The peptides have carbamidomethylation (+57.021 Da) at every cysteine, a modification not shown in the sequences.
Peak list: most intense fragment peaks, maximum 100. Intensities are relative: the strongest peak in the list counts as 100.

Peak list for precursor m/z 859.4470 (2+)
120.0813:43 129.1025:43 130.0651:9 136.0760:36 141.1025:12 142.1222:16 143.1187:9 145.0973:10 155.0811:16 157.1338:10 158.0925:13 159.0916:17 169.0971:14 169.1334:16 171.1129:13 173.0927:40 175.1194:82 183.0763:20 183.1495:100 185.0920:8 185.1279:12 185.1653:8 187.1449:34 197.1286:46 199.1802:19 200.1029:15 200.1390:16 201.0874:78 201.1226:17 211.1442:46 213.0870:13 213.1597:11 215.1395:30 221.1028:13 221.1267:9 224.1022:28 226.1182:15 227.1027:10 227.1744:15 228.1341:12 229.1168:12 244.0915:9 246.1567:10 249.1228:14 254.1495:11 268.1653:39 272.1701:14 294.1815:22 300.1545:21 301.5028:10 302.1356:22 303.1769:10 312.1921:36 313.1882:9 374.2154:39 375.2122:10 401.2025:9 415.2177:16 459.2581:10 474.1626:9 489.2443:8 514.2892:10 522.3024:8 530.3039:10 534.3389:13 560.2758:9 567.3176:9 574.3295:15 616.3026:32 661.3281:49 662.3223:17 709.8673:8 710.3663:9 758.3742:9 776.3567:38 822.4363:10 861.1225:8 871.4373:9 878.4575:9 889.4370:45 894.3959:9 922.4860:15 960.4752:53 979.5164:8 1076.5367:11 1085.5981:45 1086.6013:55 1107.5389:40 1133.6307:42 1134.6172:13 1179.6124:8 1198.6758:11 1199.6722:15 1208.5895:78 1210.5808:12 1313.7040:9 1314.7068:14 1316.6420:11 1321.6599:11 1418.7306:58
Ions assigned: 175.1194 -> y1 | 303.1769 -> y2 | 374.2154 -> y3 | 489.2443 -> y4 | 560.2758 -> y5 | 661.3281 -> y6 | 776.3567 -> y7 | 889.4370 -> y8 | 960.4752 -> y9 | 1107.5389 -> y10 | 1208.5895 -> y11 | 1321.6599 -> y12 | 1418.7306 -> y13 | 709.8673 -> y13²⁺ | 201.0874 -> b2 | 300.1545 -> b3 | 158.0925 -> y1-NH3 | 871.4373 -> y8-H2O | 183.0763 -> b2-H2O | 173.0927 -> a2 | 268.1653 -> int(AVP) | 294.1815 -> int(PIT-H2O) | 312.1921 -> int(PIT) | 401.2025 -> int(ALDT) | 459.2581 -> int(PITF) | 120.0813 -> immonium F | 710.3663 -> y13²⁺ isotope
Peptide: EAVPITFALDTADAQR
Estimated probability: 0.99
Mods: none
Precursor error: +6.5 ppm
Share of listed intensity explained: 41%
Bonds covered: 14 of 15
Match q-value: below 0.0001
Protein: Flp pilus assembly protein CpaB (cpaB, A0ABY6IDW2)
Taxon: Streptomyces peucetius
Measured neutral mass: 1716.879 Da

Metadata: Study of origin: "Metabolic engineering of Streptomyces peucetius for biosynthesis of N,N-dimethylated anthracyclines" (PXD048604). The sample originates from Streptomyces peucetius subsp. caesius. Proteolysis: trypsin. Tandem mass spectra were obtained on Q Exactive HF by means of HCD fragmentation.